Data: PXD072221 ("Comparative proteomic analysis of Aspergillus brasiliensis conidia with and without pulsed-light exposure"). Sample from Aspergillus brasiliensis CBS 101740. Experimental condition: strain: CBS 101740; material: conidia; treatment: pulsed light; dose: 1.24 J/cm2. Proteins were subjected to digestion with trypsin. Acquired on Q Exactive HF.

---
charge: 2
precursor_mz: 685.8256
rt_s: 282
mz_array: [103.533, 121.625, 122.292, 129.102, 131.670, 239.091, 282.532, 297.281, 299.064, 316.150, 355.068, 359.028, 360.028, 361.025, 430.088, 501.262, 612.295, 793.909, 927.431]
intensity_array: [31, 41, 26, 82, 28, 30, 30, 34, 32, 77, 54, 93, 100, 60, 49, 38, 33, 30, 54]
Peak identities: y3 +PAE at 316.150; y9 at 927.431; b6 at 612.295
Possible sequences:
1) KDEAPAEGEKPAE - 0.90
Mods: none; Monoisotopic mass: 1369.6361 Da; Precursor error: +0.4 ppm; Share of listed intensity explained: 18%; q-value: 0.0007